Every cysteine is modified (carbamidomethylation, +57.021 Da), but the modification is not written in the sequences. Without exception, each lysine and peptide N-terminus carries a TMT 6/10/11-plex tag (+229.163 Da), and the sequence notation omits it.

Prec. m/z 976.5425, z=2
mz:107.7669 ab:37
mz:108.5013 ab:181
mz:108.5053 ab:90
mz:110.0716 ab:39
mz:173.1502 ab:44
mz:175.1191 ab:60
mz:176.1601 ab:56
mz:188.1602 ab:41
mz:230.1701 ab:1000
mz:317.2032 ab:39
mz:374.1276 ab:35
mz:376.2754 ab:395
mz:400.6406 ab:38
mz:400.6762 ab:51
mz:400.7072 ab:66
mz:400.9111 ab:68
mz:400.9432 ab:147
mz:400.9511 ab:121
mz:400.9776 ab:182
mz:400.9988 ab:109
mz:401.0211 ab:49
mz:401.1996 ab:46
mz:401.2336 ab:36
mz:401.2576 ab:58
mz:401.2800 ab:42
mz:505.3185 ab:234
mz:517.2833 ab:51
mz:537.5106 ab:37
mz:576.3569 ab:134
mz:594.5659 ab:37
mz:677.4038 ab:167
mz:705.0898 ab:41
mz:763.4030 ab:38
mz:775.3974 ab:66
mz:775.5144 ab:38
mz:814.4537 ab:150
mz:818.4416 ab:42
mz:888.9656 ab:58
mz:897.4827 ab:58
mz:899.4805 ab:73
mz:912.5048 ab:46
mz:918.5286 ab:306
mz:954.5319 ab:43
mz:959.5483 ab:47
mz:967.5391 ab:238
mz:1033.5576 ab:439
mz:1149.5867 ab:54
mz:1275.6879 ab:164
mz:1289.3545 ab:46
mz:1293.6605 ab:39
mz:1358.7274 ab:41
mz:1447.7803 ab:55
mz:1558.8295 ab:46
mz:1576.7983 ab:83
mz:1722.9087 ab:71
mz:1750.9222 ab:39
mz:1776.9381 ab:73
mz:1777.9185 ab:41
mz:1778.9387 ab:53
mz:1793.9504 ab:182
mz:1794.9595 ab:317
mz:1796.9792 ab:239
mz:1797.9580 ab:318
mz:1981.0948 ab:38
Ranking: {"SKEDDLETAEK": 0.99}
Modified residues: only the fixed ones
Precursor mass error: -0.7 ppm
Explained intensity: 48%
Backbone bonds with an ion: 8 of 10
Protein: A-kinase anchor protein 12 (Akap12, Q5QD51)
Position in protein: 304-314
Protein's organism: Rattus norvegicus
Observed mass: 1951.070 Da
Order not fixed by the main ion series: K2-E3, L6-E7
Ion assignments:
mz:107.7669 ab:37 unknown
mz:108.5013 ab:181 unknown
mz:108.5053 ab:90 unknown
mz:110.0716 ab:39 unknown
mz:173.1502 ab:44 unknown
mz:175.1191 ab:60 unknown
mz:176.1601 ab:56 unknown
mz:188.1602 ab:41 unknown
mz:230.1701 ab:1000 tag ion
mz:317.2032 ab:39 b1
mz:374.1276 ab:35 unknown
mz:376.2754 ab:395 y1
mz:400.6406 ab:38 unknown
mz:400.6762 ab:51 unknown
mz:400.7072 ab:66 unknown
mz:400.9111 ab:68 unknown
mz:400.9432 ab:147 unknown
mz:400.9511 ab:121 unknown
mz:400.9776 ab:182 unknown
mz:400.9988 ab:109 unknown
mz:401.0211 ab:49 unknown
mz:401.1996 ab:46 unknown
mz:401.2336 ab:36 unknown
mz:401.2576 ab:58 unknown
mz:401.2800 ab:42 unknown
mz:505.3185 ab:234 y2
mz:517.2833 ab:51 b5++
mz:537.5106 ab:37 unknown
mz:576.3569 ab:134 y3
mz:594.5659 ab:37 unknown
mz:677.4038 ab:167 y4
mz:705.0898 ab:41 unknown
mz:763.4030 ab:38 unknown
mz:775.3974 ab:66 unknown
mz:775.5144 ab:38 a3
mz:814.4537 ab:150 unknown
mz:818.4416 ab:42 y10++
mz:888.9656 ab:58 unknown
mz:897.4827 ab:58 unknown
mz:899.4805 ab:73 unknown
mz:912.5048 ab:46 unknown
mz:918.5286 ab:306 b4
mz:954.5319 ab:43 unknown
mz:959.5483 ab:47 unknown
mz:967.5391 ab:238 precursor-H2O++
mz:1033.5576 ab:439 b5
mz:1149.5867 ab:54 y8
mz:1275.6879 ab:164 b7
mz:1289.3545 ab:46 unknown
mz:1293.6605 ab:39 unknown
mz:1358.7274 ab:41 b8-H2O
mz:1447.7803 ab:55 b9
mz:1558.8295 ab:46 unknown
mz:1576.7983 ab:83 b10
mz:1722.9087 ab:71 unknown
mz:1750.9222 ab:39 unknown
mz:1776.9381 ab:73 unknown
mz:1777.9185 ab:41 unknown
mz:1778.9387 ab:53 unknown
mz:1793.9504 ab:182 unknown
mz:1794.9595 ab:317 unknown
mz:1796.9792 ab:239 unknown
mz:1797.9580 ab:318 unknown
mz:1981.0948 ab:38 unknown

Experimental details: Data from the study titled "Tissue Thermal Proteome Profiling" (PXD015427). Species sampled: Rattus norvegicus. enzyme=trypsin. Fragment spectra were generated by HCD and measured on Q Exactive.